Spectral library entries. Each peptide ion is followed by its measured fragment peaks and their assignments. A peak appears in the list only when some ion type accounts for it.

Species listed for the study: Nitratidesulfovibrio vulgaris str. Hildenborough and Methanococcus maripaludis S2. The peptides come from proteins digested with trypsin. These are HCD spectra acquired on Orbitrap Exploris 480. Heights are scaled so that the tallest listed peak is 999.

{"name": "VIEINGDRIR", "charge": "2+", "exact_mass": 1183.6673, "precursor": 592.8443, "mz": [112.087, 158.092, 175.119, 185.166, 213.161, 215.140, 243.135, 288.204, 342.205, 365.698, 422.245, 427.281, 444.306, 455.284, 486.766, 543.308, 584.336, 599.335, 616.352, 712.386, 713.372, 730.403, 741.387, 825.462, 826.458, 843.479, 897.487, 954.513, 955.501, 972.521, 982.573, 1010.566, 1068.583], "intensity": [65, 62, 547, 999, 585, 105, 123, 132, 470, 70, 792, 120, 641, 98, 423, 433, 414, 170, 98, 142, 454, 230, 105, 346, 436, 119, 230, 298, 777, 332, 180, 227, 79], "label": ["Imm-R-NH3", "y1-NH3", "y1", "a2", "b2", "int(IE-CO)", "int(IE)", "y2", "b3", "y6++", "y7++", "y3-NH3", "y3", "b4", "y8++", "y9++", "parent-NH3++", "y5-NH3", "y5", "y6-H2O", "y6-NH3", "y6", "b7", "y7-H2O", "y7-NH3", "y7", "b8", "y8-H2O", "y8-NH3", "y8", "a9", "b9", "y9-NH3"]}
How sure: 0.99

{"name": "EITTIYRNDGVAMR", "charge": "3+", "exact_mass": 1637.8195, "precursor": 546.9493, "mz": [102.055, 136.076, 175.121, 215.139, 228.135, 243.134, 326.174, 377.197, 459.732, 532.751, 533.288, 541.265, 589.294, 597.807, 648.331, 690.342, 698.855], "intensity": [57, 74, 101, 458, 56, 67, 79, 78, 95, 44, 170, 597, 43, 439, 630, 68, 999], "label": ["a1", "Imm-Y", "y1", "a2", "int(GVA)", "b2", "b3-H2O", "y3", "y8++", "y9-NH3++", "y5", "y9++", "y10-NH3++", "y10++", "y11++", "y12-NH3++", "y12++"]}
How sure: 0.99

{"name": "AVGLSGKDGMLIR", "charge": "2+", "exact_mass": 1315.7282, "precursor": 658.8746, "mz": [143.118, 171.113, 175.120, 228.135, 258.145, 313.225, 341.222, 428.255, 445.253, 488.768, 545.310, 564.817, 565.310, 573.821, 589.352, 623.355, 649.870, 704.379, 728.398, 832.473, 889.494, 958.512, 959.502, 960.499, 976.529, 1089.615, 1129.615, 1146.635], "intensity": [464, 245, 216, 434, 60, 188, 56, 40, 64, 320, 157, 54, 54, 857, 315, 243, 105, 322, 54, 126, 532, 41, 66, 75, 999, 66, 40, 471], "label": ["a2", "b2", "y1", "b3", "int(GLS)", "a4", "b4", "b5", "y8++", "y9++", "y10++", "y11-H2O++", "y11-NH3++", "y11++", "y5", "y12++", "parent-H2O++", "y6", "b8", "y7", "y8", "y9-H2O", "y9-NH3", "y9-NH3 isotope", "y9", "y10", "y11-NH3", "y11"]}
How sure: 0.99

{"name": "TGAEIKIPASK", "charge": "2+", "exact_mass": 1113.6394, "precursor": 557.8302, "mz": [101.108, 129.103, 130.087, 147.113, 159.077, 230.116, 234.145, 359.158, 402.237, 434.273, 472.243, 478.797, 507.307, 515.332, 643.421, 713.427, 756.505, 885.535, 968.542], "intensity": [64, 999, 292, 470, 179, 103, 141, 180, 398, 79, 76, 158, 142, 125, 184, 146, 155, 101, 77], "label": ["Imm-K", "y1-H2O", "y1-NH3", "y1", "b2", "b3", "y2", "b4", "y4", "y8-H2O++", "b5", "y9++", "y10++", "y5", "y6", "b7", "y7", "y8", "b10"]}
How sure: 0.99

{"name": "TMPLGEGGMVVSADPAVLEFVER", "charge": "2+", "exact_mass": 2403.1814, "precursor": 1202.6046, "mz": [175.119, 183.150, 205.102, 211.145, 233.097, 268.167, 304.163, 330.149, 397.210, 454.232, 550.302, 611.286, 629.296, 679.343, 725.329, 743.345, 792.427, 856.368, 874.381, 891.503, 955.444, 973.450, 1059.588, 1072.526, 1077.557, 1078.052, 1086.570, 1174.615, 1245.657, 1332.687, 1431.757, 1530.822, 1718.898, 1775.925], "intensity": [102, 112, 82, 128, 99, 106, 61, 64, 308, 61, 135, 58, 69, 115, 70, 88, 220, 72, 105, 56, 79, 99, 999, 58, 52, 105, 481, 238, 199, 714, 525, 229, 52, 111], "label": ["y1", "int(PL-CO)", "a2", "int(PL)", "b2", "int(PLG)", "y2", "b3", "int(PLGE)", "int(PLGEG)", "y4", "b6-H2O", "b6", "y5", "b8-H2O", "b8", "y6", "b9-H2O", "b9", "y7", "b10-H2O", "b10", "y9", "b11", "y21-H2O++", "y21-NH3++", "y21++", "y10", "y11", "y12", "y13", "y14", "y16", "y17"]}
How sure: 0.99